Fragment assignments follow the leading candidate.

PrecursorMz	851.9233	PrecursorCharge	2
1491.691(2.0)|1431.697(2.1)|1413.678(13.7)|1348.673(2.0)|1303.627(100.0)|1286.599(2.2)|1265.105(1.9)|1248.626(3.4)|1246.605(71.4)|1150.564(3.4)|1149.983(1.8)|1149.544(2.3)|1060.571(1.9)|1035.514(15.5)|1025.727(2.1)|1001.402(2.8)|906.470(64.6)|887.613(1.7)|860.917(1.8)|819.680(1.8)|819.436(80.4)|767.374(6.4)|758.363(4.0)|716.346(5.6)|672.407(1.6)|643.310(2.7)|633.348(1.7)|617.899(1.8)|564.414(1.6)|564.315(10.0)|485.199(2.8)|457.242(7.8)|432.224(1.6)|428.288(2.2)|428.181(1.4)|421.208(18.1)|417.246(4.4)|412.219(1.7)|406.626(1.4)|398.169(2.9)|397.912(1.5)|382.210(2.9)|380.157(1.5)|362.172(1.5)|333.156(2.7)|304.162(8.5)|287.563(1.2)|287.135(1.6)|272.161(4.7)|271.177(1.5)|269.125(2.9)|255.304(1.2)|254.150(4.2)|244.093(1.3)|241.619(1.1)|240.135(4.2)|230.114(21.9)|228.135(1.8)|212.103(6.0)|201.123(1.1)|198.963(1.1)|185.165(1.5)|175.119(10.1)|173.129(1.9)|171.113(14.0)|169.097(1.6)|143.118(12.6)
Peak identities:
y1+ +R 175.12
y2+ +E 304.16
y3+ +L 417.25
y4+ +F 564.32
y7+ +PSA 819.44
y8+ +S 906.47
y9+ +E 1035.51
y10+ +N 1149.54
y11+ +P 1246.61
y12+ +G 1303.63
y13+ +Q 1431.70
y13++ 716.35
b2+ +GI 171.11
b3+ +T 272.16
b5+ +QG 457.24
b13+ 1286.60
y2-NH3+ 287.14
y12-H2O++ 643.31
y13-H2O+ 1413.68
y14-NH3++ 758.36
b3-H2O+ 254.15
b4-H2O+ 382.21
a2+ 143.12
PN internal 212.10
TQ internal 230.11
NE internal 244.09
GPN internal 269.13
GPNE internal 398.17
PNES internal 428.18
Candidate peptides:
1. GITQGPNESPSAFLER	99%
Modified residues: none | Calculated monoisotopic mass: 1701.8322 Da | Mass error: -0.1 ppm | Cleavages seen: 12 of 15 | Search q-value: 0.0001 | Measured neutral mass: 1701.832 Da | Residues the ladder does not order: G1-I2, P10-A12

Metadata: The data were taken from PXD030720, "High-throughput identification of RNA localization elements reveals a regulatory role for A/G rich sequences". The origin of the sample is Mus musculus. Sample conditions: material: RNA pull-down eluate from differentiated neuronal cell lysate; extract: desthiobiotinylated RNA affinity purification. Peptides were produced with trypsin as the protease. Spectra from Q Exactive HF. Processing: isotope clusters collapsed and converted to charge 1; other peaks left as measured.